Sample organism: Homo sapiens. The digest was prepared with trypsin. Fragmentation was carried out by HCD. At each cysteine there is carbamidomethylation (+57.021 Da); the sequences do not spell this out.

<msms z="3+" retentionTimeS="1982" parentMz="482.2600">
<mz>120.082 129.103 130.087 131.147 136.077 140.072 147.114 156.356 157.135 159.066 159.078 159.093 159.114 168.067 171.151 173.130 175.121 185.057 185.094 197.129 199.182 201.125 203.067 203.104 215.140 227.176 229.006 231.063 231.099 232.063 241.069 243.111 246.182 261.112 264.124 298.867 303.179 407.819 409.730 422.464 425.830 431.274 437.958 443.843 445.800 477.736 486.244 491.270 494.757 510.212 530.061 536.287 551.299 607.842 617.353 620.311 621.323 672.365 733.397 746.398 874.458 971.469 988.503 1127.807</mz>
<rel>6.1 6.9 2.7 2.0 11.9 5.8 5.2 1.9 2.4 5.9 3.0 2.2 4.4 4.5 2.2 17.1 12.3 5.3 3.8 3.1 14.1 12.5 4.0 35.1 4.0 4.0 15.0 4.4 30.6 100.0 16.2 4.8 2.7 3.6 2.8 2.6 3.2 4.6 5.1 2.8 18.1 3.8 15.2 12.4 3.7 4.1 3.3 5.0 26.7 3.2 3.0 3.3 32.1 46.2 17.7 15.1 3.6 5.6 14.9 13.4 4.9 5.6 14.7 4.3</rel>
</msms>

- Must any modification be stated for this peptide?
  No.

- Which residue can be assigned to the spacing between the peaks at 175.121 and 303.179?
  The spacing of 128.058 matches glutamine (Q), whose residue mass is 128.059.

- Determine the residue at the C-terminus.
  R = arginine.

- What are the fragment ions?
  175.121 [y1 +R], 303.179 [y2 +Q], 431.274 [y3 +K], 617.353 [y4 +W], 746.398 [y5 +E], 874.458 [y6 +Q], 988.503 [y7 +N], 494.757 [y7(2+)], 551.299 [y8(2+) +L], 607.842 [y9(2+) +I], 672.365 [y10(2+) +E], 231.099 [b2 +TE], 971.469 [y7-NH3], 486.244 [y7-NH3(2+)], 203.104 [a2], 159.093 [W immonium]

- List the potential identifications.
  TEILNQEWKQR
Certainty: firm, 99%

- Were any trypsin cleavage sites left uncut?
  1, C-terminal to K9.

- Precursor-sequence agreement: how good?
  Expected m/z 482.2563; deviation +7.7 ppm.

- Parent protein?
  Histone-lysine N-methyltransferase EZH2 (EZH2, Q15910), residues 53 to 63.

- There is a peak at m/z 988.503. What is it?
  The ion observed at m/z 988.503 is y7. It represents the last 7 residues (NQEWKQR), charge 1+.